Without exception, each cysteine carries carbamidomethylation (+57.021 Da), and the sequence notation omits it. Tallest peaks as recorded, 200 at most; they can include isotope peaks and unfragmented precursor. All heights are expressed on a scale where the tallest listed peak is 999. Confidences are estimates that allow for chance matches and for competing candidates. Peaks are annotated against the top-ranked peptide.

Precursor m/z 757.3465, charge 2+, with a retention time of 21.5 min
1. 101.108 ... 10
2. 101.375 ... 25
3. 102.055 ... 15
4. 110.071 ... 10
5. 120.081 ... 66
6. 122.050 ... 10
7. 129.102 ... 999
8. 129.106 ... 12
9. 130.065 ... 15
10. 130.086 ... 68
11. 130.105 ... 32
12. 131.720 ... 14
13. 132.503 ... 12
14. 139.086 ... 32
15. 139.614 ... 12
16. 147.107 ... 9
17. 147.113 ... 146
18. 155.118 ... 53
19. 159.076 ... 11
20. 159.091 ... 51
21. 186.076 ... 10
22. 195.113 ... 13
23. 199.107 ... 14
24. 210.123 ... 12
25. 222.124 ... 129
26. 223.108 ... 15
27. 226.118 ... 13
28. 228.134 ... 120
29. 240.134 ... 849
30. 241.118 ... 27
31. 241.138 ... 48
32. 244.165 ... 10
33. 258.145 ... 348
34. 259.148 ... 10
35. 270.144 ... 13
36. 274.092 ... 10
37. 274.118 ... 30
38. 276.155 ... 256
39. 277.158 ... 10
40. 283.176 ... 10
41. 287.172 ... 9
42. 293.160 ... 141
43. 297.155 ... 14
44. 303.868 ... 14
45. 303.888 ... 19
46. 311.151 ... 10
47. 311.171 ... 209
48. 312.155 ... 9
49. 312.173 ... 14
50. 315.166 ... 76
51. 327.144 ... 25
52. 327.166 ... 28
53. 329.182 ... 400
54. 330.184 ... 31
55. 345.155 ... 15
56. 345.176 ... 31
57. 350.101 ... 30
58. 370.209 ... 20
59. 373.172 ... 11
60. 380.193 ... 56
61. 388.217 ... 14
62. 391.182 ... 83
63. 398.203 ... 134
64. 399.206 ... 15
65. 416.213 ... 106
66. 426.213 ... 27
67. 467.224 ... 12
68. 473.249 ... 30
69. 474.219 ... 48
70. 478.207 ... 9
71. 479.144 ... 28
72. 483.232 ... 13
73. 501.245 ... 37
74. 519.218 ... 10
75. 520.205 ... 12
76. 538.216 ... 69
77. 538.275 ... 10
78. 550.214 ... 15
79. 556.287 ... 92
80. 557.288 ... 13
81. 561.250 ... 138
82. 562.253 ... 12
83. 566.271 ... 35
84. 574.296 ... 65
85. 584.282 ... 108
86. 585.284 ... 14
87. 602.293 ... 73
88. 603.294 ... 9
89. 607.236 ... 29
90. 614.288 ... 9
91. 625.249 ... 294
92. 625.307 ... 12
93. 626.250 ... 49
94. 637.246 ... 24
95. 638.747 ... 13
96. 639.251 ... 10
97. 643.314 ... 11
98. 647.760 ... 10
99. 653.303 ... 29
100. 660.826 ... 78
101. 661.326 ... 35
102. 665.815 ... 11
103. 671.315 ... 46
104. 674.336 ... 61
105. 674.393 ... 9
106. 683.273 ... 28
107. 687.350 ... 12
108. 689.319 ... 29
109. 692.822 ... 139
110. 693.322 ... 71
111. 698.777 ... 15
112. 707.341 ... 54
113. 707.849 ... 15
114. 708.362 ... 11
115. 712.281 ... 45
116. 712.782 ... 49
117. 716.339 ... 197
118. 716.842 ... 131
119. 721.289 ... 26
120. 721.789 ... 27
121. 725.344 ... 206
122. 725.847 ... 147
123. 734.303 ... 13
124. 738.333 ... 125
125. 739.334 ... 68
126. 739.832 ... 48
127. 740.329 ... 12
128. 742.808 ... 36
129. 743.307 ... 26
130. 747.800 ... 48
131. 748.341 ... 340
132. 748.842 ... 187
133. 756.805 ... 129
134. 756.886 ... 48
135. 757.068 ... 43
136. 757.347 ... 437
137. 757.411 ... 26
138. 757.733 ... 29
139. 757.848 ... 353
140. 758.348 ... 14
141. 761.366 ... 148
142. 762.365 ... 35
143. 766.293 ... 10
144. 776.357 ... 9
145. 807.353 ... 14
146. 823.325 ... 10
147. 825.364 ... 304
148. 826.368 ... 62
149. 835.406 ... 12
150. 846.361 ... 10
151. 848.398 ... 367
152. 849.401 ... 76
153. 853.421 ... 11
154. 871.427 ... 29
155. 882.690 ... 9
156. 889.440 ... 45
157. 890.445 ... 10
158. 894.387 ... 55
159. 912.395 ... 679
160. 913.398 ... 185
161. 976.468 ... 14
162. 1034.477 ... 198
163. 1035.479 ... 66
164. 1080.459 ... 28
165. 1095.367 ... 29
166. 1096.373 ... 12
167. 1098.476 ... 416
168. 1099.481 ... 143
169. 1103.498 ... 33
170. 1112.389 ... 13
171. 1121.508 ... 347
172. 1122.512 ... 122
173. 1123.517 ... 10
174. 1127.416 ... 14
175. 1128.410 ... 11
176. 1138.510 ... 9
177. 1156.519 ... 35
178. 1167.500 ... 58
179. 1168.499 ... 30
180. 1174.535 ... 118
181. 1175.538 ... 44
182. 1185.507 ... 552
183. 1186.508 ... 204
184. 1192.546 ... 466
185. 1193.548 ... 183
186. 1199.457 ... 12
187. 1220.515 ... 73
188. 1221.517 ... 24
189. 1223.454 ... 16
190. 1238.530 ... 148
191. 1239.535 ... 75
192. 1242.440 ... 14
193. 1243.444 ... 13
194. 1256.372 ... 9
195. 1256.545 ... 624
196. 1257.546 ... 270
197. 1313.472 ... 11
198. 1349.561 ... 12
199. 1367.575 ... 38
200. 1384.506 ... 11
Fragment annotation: 129.102 y(1)-H2O+ | 240.134 b(2)-H2O+ | 912.395 y(8)+ | 1256.545 y(11)+ | 1185.507 y(10)+ | 1192.546 y(11)-CH4SO+ | 757.347 precursor++ | 1098.476 y(9)+ | 329.182 b(3)+ | 848.398 y(8)-CH4SO+ | 757.848 precursor++ M+1 | 258.145 b(2)+ | 1121.508 y(10)-CH4SO+ | 748.341 precursor-H2O++ | 825.364 y(7)+ | 625.249 y(5)+ | 1257.546 y(11)+ M+1 | 276.155 y(2)+ | 311.171 b(3)-H2O+ | 725.344 precursor-CH4SO++ | 1186.508 y(10)+ M+1 | 1034.477 y(9)-CH4SO+ | 748.842 precursor-H2O++ M+1 | 913.398 y(8)+ M+1 | 1193.548 y(11)-CH4SO+ M+1 | 761.366 y(7)-CH4SO+ | 1238.530 b(11)+ | 725.847 precursor-CH4SO++ M+1 | 147.113 y(1)+ | 1099.481 y(9)+ M+1 | 692.822 y(12)++ | 561.250 y(5)-CH4SO+ | 398.203 b(4)-H2O+ | 738.333 y(6)+ | 1122.512 y(10)-CH4SO+ M+1 | 1174.535 b(11)-CH4SO+ | 584.282 b(5)-H2O+ | 416.213 b(4)+ | 391.182 y(3)+ | 660.826 y(12)-CH4SO++ | 849.401 y(8)-CH4SO+ M+1 | 1239.535 b(11)+ M+1 | 602.293 b(5)+ | 1220.515 b(11)-H2O+ | 693.322 y(12)++ M+1 | 538.216 y(4)+ | 130.086 y(1)-NH3+ | 739.334 y(6)+ M+1 | 1035.479 y(9)-CH4SO+ M+1 | 574.296 a(5)+ | 826.368 y(7)+ M+1 | 674.336 y(6)-CH4SO+ | 1167.500 y(10)-H2O+ | 894.387 y(8)-H2O+ | 159.091 imm(W) | 626.250 y(5)+ M+1 | 474.219 y(4)-CH4SO+ | 241.138 b(2)-H2O+ M+1 | 671.315 b(6)-H2O+ | 889.440 b(8)+ | 1175.538 b(11)-CH4SO+ M+1 | 1367.575 b(12)+ | 762.365 y(7)-CH4SO+ M+1 | 661.326 a(6)+ | 330.184 b(3)+ M+1 | 1168.499 y(10)-H2O+ M+1 | 473.249 internal-KASW | 350.101 internal-SM[+15.9949]D | 274.118 internal-SW | 607.236 y(5)-H2O+ | 689.319 b(6)+ | 871.427 b(8)-H2O+ | 1080.459 y(9)-H2O+ | 479.144 internal-SM[+15.9949]DE | 241.118 b(2)-NH3+ | 327.144 internal-ASW-H2O | 1221.517 b(11)-H2O+ M+1 | 345.155 internal-ASW | 399.206 b(4)-H2O+ M+1 | 102.055 a(1)+ | 585.284 b(5)-H2O+ M+1 | 312.173 b(3)-H2O+ M+1 | 976.468 b(9)+ | 388.217 a(4)+ | 758.348 precursor++ M+2 | 807.353 y(7)-H2O+ | 1349.561 b(12)-H2O+ | 520.205 y(4)-H2O+ | 562.253 y(5)-CH4SO+ M+1 | 373.172 y(3)-H2O+ | 159.076 internal-AS | 259.148 b(2)+ M+1 | 101.108 imm(K) | 890.445 b(8)+ M+1 | 277.158 y(2)+ M+1 | 1123.517 y(10)-CH4SO+ M+2 | 603.294 b(5)+ M+1 | 776.357 b(7)+ | 287.172 internal-KAS
What it could be:
1) EKASWSSLSM[+15.9949]DEK - 0.99
Mods: oxidation on M10
Formula: C63H100N16O25S
Theoretical neutral mass: 1512.6766 Da
Precursor error: +1.2 ppm
Share of listed intensity explained: 83%
Cleavages seen: 12 of 12
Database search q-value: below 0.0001
Protein match: Cytochrome c oxidase subunit 4 isoform 1, mitochondrial (COX4I1, P13073)
Protein positions: 66-78
Species: Homo sapiens
Observed mass: 1512.678 Da

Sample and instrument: The sample is from Homo sapiens. The sample: material: right atrium biopsy; clinical group: mitral valve regurgitation; fraction: 6. Proteolysis: trypsin. Spectra from Q Exactive, fragmentation method HCD.